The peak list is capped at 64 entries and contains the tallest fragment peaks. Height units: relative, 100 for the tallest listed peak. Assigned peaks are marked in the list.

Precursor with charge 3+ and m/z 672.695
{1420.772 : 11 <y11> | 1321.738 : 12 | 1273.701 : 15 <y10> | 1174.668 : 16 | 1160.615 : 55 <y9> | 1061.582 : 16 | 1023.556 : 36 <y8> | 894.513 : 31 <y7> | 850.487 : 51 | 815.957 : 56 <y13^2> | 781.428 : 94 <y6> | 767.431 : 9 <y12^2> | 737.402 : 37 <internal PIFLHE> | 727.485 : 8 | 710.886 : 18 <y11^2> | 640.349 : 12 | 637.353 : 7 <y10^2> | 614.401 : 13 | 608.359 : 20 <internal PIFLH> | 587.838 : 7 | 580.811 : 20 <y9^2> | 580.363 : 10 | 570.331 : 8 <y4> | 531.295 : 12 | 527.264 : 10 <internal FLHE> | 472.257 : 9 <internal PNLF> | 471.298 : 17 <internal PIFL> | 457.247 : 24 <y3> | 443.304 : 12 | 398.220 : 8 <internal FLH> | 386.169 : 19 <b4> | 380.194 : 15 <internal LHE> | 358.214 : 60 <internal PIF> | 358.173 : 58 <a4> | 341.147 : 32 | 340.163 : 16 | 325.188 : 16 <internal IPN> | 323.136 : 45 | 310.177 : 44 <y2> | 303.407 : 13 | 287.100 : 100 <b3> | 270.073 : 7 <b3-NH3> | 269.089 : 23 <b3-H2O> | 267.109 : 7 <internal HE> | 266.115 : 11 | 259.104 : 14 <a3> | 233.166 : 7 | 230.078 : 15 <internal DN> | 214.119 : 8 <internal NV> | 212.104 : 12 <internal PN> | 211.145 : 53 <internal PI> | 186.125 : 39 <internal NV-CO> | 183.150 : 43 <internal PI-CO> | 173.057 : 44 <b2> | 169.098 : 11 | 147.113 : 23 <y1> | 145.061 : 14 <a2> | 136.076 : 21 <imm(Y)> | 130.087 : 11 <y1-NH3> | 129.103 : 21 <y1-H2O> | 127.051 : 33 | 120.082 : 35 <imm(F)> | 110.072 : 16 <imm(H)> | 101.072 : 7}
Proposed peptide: GDNVPIFLHEIPNLFYK
How sure: 99%
Modified residues: none; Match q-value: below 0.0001; Protein match: GM14349p (anon-WO0153538.36, Q9VAC1); Position in protein: 134-150; Measured neutral mass: 2015.063 Da; Residues whose order the peaks leave open: G1-D2, P12-N13

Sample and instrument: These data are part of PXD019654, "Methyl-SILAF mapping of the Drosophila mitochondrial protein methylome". Material from Drosophila melanogaster was analysed. Larvae grown on holidic food with light or isotope-labelled serine; total larval proteins reduced, alkylated, trypsin-digested, desalted on C18; LC-MS/MS on Q Exactive HF. Cleavage enzyme: trypsin. The spectra were recorded with HCD fragmentation.